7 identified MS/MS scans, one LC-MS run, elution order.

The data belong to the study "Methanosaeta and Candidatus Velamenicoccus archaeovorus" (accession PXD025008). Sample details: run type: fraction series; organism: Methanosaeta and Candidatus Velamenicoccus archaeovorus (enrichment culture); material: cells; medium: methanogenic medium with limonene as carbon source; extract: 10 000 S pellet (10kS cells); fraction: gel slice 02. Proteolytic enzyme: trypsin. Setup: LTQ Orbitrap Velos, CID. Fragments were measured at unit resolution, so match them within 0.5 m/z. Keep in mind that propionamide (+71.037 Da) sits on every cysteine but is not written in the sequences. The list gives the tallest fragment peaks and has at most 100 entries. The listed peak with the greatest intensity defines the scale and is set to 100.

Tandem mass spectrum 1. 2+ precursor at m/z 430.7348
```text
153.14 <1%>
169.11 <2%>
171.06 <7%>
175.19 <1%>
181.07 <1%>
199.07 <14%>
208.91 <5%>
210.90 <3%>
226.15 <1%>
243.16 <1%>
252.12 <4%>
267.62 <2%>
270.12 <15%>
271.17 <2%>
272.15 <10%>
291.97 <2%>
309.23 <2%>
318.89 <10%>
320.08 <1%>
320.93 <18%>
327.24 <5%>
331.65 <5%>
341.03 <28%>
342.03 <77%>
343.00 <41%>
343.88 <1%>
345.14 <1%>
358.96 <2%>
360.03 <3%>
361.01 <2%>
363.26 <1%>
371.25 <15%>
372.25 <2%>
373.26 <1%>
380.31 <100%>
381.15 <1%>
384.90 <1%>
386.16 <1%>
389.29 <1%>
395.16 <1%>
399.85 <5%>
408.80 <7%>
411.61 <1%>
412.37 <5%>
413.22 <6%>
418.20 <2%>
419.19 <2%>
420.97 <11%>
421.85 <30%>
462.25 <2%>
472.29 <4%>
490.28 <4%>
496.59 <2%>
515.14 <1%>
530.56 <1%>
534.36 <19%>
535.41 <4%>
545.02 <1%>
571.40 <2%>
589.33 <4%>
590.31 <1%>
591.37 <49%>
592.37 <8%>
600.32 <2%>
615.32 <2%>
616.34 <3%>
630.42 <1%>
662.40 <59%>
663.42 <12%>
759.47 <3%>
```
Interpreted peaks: 272.15 = y2, 371.25 = y3, 534.36 = y4, 591.37 = y5, 662.40 = y6, 759.47 = y7, 380.31 = y7^2+, 199.07 = b2, 270.12 = b3, 327.24 = b4, 490.28 = b5, 589.33 = b6, 252.12 = b3-18, 472.29 = b5-18, 171.06 = a2, 421.85 = precursor-18^2+, 372.25 = y3 isotope, 535.41 = y4 isotope, 590.31 = b6 isotope, 592.37 = y5 isotope, 663.42 = y6 isotope
Match: TPAGYVPR
P(correct): 0.99
Calculated monoisotopic mass: 859.4552 Da
Mass error: -0.2 ppm
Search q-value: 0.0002
Observed mass: 859.455 Da

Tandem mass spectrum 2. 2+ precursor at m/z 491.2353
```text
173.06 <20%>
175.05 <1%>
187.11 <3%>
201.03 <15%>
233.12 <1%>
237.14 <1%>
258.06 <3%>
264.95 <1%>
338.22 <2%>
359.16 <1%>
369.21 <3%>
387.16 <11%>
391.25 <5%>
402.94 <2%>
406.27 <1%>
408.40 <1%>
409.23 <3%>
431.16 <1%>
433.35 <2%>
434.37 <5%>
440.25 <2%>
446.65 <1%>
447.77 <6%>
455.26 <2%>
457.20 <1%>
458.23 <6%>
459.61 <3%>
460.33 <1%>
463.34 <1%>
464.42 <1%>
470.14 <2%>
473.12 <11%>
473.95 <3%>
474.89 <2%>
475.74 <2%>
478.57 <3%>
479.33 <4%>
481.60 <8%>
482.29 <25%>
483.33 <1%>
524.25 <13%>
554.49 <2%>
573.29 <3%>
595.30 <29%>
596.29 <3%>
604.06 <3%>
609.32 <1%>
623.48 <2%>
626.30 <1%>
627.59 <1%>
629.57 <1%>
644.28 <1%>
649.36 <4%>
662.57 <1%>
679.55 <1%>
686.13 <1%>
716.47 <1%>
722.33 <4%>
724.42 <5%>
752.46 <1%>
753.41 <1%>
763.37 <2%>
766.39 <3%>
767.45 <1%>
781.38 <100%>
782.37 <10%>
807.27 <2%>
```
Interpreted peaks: 338.22 = y2, 409.23 = y3, 524.25 = y4, 595.30 = y5, 724.42 = y6, 781.38 = y7, 447.77 = y8^2+, 201.03 = b2, 258.06 = b3, 387.16 = b4, 458.23 = b5, 573.29 = b6, 369.21 = b4-18, 173.06 = a2, 482.29 = precursor-18^2+, 596.29 = y5 isotope, 782.37 = y7 isotope
Match: SLGEADAYR
P(correct): 0.99
Calculated monoisotopic mass: 980.4563 Da
Mass error: -0.3 ppm
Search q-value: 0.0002
Observed mass: 980.456 Da

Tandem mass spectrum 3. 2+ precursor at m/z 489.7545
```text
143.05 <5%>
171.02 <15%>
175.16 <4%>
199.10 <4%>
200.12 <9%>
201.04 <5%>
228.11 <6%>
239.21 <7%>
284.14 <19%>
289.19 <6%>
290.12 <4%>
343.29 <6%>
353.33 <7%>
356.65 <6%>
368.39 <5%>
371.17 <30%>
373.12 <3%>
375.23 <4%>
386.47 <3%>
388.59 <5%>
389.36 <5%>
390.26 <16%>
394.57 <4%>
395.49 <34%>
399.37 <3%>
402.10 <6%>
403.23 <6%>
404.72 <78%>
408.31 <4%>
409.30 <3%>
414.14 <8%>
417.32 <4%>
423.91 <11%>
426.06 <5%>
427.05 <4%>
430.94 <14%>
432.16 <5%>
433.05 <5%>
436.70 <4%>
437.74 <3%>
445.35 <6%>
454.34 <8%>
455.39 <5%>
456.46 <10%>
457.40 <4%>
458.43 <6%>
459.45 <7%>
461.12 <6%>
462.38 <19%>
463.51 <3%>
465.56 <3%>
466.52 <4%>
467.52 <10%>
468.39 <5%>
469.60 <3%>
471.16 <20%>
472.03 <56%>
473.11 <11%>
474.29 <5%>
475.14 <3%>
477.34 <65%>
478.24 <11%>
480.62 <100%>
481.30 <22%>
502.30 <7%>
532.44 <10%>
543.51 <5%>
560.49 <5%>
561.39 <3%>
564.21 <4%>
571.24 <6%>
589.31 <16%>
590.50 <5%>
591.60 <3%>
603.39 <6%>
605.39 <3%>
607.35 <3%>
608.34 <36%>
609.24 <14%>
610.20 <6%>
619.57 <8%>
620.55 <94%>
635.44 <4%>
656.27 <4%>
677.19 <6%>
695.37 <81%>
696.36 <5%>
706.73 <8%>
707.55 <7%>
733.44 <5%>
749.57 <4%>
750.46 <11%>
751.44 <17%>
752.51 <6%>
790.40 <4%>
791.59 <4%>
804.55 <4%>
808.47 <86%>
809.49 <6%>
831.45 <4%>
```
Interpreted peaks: 175.16 = y1, 289.19 = y2, 390.26 = y3, 477.34 = y4, 608.34 = y5, 695.37 = y6, 808.47 = y7, 404.72 = y7^2+, 171.02 = b2, 284.14 = b3, 371.17 = b4, 502.30 = b5, 589.31 = b6, 790.40 = y7-18, 353.33 = b4-18, 480.62 = precursor-18^2+, 478.24 = y4 isotope, 590.50 = b6 isotope, 609.24 = y5 isotope, 696.36 = y6 isotope, 809.49 = y7 isotope
Match: AVLSMSTNR
P(correct): 0.99
Calculated monoisotopic mass: 977.4964 Da
Mass error: -2.0 ppm
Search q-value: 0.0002
Observed mass: 977.494 Da

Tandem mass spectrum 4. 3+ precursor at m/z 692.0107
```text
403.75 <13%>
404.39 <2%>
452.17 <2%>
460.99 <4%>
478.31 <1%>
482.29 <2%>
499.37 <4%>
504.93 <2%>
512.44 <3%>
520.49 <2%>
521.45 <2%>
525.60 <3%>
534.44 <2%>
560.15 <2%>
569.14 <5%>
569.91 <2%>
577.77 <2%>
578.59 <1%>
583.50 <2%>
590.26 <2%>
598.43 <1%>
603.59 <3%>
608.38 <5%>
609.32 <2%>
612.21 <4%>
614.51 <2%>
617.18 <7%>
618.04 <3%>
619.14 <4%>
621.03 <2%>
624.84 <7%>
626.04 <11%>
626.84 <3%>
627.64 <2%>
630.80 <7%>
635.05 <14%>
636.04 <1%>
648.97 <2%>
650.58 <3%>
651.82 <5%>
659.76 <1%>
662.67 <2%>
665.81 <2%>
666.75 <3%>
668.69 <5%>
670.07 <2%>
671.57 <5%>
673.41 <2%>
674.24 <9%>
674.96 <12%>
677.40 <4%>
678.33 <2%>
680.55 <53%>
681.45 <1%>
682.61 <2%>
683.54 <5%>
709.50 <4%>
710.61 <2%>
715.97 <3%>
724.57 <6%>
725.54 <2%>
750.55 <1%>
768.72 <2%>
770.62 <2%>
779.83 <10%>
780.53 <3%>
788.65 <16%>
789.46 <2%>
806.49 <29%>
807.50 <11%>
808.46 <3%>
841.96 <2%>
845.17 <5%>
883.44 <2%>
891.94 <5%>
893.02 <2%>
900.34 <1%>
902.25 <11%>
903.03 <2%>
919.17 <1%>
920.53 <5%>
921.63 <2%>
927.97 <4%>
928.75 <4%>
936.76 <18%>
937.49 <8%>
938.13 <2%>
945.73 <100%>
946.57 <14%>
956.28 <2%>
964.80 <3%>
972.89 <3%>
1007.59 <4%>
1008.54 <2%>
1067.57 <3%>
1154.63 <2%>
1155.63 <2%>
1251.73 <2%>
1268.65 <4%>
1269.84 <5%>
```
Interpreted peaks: 521.45 = y4, 608.38 = y5, 709.50 = y6, 806.49 = y7, 403.75 = y7^2+, 920.53 = y8, 1007.59 = y9, 788.65 = y14^2+, 902.25 = y16^2+, 945.73 = y17^2+, 499.37 = b5, 1067.57 = b10, 534.44 = b10^2+, 1154.63 = b11, 1268.65 = b12, 635.05 = b12^2+, 626.04 = b12-18^2+, 674.24 = b13-18^2+, 779.83 = y14-17^2+ or y14-18^2+, 936.76 = y17-18^2+ or y17-17^2+, 710.61 = y6 isotope, 807.50 = y7 isotope, 921.63 = y8 isotope, 1008.54 = y9 isotope, 1155.63 = b11 isotope
Match: AISNIQDHSTSNPTSFVQK
P(correct): 0.99
Calculated monoisotopic mass: 2073.0127 Da
Mass error: -1.2 ppm
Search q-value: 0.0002
Observed mass: 2073.010 Da

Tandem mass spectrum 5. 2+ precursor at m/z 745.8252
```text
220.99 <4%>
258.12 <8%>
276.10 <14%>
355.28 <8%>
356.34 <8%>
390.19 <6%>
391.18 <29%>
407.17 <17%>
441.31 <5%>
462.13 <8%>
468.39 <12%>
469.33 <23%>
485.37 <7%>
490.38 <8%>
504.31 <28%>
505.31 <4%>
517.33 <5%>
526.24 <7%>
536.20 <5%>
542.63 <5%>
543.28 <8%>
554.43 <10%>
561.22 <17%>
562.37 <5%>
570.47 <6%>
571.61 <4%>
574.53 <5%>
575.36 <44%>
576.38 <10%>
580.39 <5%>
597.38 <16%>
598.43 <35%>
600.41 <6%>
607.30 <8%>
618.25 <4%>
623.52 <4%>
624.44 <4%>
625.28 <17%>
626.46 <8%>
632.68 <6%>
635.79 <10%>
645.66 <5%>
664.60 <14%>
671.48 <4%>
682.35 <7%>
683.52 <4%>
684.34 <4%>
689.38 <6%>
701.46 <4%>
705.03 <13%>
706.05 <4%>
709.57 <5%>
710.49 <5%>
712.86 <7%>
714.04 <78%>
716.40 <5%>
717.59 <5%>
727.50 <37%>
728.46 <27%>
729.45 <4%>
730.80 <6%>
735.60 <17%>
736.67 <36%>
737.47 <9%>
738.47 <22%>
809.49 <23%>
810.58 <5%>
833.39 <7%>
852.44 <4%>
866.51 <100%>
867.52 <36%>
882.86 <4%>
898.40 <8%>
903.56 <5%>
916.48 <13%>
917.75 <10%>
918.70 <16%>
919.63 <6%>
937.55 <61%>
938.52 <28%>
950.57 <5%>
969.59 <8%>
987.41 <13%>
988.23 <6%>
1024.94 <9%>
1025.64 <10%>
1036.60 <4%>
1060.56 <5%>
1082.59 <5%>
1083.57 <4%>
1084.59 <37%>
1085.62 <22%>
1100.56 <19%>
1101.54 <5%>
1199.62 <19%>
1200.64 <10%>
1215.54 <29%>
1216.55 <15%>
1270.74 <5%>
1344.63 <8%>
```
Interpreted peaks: 276.10 = y2, 391.18 = y3, 504.31 = y4, 575.36 = y5, 738.47 = y6, 809.49 = y7, 866.51 = y8, 937.55 = y9, 469.33 = y9^2+, 1084.59 = y10, 1199.62 = y11, 600.41 = y11^2+, 1270.74 = y12, 635.79 = y12^2+, 664.60 = y13^2+, 407.17 = b4, 625.28 = b6, 682.35 = b7, 916.48 = b9, 987.41 = b10, 1100.56 = b11, 1215.54 = b12, 1344.63 = b13, 536.20 = b5-18, 607.30 = b6-18, 898.40 = b9-18, 1082.59 = b11-18, 526.24 = a5, 597.38 = a6, 736.67 = precursor-18^2+, 505.31 = y4 isotope, 576.38 = y5 isotope, 626.46 = b6 isotope, 810.58 = y7 isotope, 867.52 = y8 isotope, 938.52 = y9 isotope, 988.23 = b10 isotope, 1083.57 = b11-18 isotope, 1085.62 = y10 isotope, 1101.54 = b11 isotope, 1200.64 = y11 isotope, 1216.55 = b12 isotope
Match: YGADM(+15.99)AGAYALDEK
P(correct): 0.99
Calculated monoisotopic mass: 1489.6395 Da
Mass error: -2.5 ppm
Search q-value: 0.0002
Observed mass: 1489.636 Da

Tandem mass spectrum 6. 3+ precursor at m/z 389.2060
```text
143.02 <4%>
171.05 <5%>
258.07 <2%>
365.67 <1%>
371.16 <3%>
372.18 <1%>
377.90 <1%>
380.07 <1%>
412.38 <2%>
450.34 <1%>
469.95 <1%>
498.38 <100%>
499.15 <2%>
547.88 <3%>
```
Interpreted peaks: 412.38 = y6^2+, 498.38 = y8^2+, 547.88 = y9^2+, 171.05 = b2, 143.02 = a2
Match: AVGDFELMKR
P(correct): 0.90
Calculated monoisotopic mass: 1164.5961 Da
Mass error: +0.0 ppm
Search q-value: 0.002
Observed mass: 1164.596 Da

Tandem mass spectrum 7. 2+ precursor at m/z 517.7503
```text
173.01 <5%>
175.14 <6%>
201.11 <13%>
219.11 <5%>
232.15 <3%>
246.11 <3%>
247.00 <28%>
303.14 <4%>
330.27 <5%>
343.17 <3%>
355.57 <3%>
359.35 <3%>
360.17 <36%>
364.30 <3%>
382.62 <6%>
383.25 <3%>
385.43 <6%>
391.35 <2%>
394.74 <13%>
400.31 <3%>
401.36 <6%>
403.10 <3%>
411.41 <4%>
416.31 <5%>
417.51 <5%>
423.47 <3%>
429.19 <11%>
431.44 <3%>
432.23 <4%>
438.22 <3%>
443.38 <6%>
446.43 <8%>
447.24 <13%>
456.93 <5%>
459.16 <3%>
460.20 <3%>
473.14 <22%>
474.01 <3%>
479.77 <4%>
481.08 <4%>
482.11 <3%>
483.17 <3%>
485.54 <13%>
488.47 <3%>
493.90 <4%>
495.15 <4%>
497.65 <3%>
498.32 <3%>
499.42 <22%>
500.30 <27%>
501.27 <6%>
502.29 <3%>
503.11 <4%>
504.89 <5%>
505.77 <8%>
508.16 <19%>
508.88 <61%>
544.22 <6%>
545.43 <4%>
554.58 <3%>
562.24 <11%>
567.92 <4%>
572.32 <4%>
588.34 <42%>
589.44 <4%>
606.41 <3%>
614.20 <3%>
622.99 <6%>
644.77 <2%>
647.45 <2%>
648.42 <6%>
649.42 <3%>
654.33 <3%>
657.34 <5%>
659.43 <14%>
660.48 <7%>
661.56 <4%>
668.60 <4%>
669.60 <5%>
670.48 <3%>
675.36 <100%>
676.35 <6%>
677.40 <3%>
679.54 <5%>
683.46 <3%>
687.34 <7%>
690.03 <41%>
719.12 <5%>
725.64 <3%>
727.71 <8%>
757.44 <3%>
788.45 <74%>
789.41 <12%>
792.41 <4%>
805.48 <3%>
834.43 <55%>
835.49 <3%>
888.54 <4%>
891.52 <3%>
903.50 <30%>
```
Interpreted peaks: 175.14 = y1, 246.11 = y2, 588.34 = y5, 675.36 = y6, 788.45 = y7, 394.74 = y7^2+, 903.50 = y8, 247.00 = b2, 447.24 = b4, 562.24 = b5, 789.41 = b7, 429.19 = b4-18, 544.22 = b5-18, 219.11 = a2, 360.17 = y3 or b3, 508.88 = precursor-18^2+, 589.44 = y5 isotope, 676.35 = y6 isotope
Match: MDLSDINAR
P(correct): 0.99
Calculated monoisotopic mass: 1033.4862 Da
Mass error: -0.2 ppm
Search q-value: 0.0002
Observed mass: 1033.486 Da